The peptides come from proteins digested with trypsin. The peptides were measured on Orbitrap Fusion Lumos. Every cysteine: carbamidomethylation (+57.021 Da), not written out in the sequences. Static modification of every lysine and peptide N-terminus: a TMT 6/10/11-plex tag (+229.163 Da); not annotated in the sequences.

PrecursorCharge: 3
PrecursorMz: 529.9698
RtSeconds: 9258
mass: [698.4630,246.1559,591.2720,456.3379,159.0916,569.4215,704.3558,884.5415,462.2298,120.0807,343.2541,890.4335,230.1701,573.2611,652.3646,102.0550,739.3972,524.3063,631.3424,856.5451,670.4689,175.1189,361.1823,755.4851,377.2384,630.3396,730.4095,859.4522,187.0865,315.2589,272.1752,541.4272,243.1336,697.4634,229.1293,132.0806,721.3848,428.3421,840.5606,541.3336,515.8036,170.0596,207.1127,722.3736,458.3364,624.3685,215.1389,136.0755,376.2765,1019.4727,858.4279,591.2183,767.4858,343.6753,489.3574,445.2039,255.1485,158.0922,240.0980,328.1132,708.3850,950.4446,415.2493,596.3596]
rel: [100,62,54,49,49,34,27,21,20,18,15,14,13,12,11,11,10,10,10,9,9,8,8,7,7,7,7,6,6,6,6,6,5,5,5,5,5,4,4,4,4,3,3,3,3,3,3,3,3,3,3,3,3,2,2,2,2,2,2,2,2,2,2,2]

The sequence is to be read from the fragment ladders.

The precursor, m/z 529.9698 with charge state 3+, has neutral mass 1586.888 Da.

From a start of water plus a proton (19.018), the y ions read from the C-terminal end:
y1 175.1189: +156.1011 = R
y2 246.1559: +71.0370 = A
y3 361.1823: +115.0264 = D
y4 462.2298: +101.0475 = T
y5 591.2720: +129.0422 = E
y6 704.3558: +113.0838 = L/I
y7 890.4335: +186.0777 = W
y8 1019.4727: +129.0392 = E
MH+ - last y ion: 568.42 = an unread stretch

Take a proton (1.007) as the start and read the b series from the N-terminus:
b1 343.2541: +342.2468 = L/I with the terminal +229.16
b2 456.3379: +113.0838 = L/I
b3 569.4215: +113.0836 = L/I
b4 698.4630: +129.0415 = E
b5 884.5415: +186.0785 = W

ILIEWLETDAR is the matched peptide, and its calculated mass is 1586.887 Da. The ladders do not distinguish L from I.

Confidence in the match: firm, 99%
Explained peaks: y1 175.1189; y2 246.1559; y3 361.1823; y4 462.2298; y5 591.2720; y6 704.3558; y7 890.4335; y8 1019.4727; b1 343.2541; b2 456.3379; b3 569.4215; b4 698.4630; b5 884.5415; y1-NH3 158.0922; y2-NH3 229.1293; y4-NH3 445.2039; y5-H2O 573.2611; y6-H2O 2+ 343.6753; a1 315.2589; a2 428.3421; a3 541.4272; a4 670.4689; a5 856.5451; int. IE-CO 215.1389; int. IE 243.1336; immonium E 102.0550; immonium W 159.0916; intact tag 230.1701